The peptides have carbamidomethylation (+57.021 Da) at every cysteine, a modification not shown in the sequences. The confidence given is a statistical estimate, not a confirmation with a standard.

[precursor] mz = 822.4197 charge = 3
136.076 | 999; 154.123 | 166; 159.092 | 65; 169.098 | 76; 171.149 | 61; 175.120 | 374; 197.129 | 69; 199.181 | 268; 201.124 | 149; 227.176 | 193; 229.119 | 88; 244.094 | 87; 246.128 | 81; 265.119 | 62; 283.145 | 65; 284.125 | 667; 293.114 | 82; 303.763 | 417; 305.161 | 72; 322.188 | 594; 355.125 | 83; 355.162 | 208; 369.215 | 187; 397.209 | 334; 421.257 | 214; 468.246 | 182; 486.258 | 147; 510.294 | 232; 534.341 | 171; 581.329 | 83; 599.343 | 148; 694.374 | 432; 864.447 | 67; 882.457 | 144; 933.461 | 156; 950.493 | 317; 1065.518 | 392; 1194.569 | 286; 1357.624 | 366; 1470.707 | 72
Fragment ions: {"175.12": "y1 +R", "322.19": "y2 +F", "421.26": "y3 +V", "534.34": "y4 +L", "694.37": "y5 +C", "950.49": "y7 +QQ", "1065.52": "y8 +D", "1194.57": "y9 +E", "1357.62": "y10 +Y", "1470.71": "y11 +L", "227.18": "b2 +IL", "486.26": "b5 +DGS", "599.34": "b6 +L", "882.46": "b9 +PAD", "305.16": "y2-NH3", "933.46": "y7-NH3", "468.25": "b5-H2O", "581.33": "b6-H2O", "864.45": "b9-H2O", "199.18": "a2", "169.10": "int(PA)", "201.12": "int(SL)", "229.12": "int(LD)", "244.09": "int(DQ)", "265.12": "int(YE-CO)", "284.13": "int(PAD)", "293.11": "int(YE)", "369.22": "int(SLPA)", "397.21": "int(LPAD)", "510.29": "int(PADIL)", "136.08": "Y immonium"}
Sequence: ILDGSLPADILYEDQQCLVFR - secure
Chemical formula: C110H173N27O35S | Calculated monoisotopic mass: 2464.2308 Da | Explained intensity: 86% | Bonds covered: 14 of 20 | Organism: Equus caballus | Precursor neutral mass: 2464.237 Da

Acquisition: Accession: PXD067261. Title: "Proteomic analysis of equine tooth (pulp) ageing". Material from Equus caballus was analysed. Recorded for this sample: material: dental pulp of cheek tooth; extract: guanidine hydrochloride extract. Proteins were proteolysed with trypsin. Acquisition instrument: Q Exactive HF.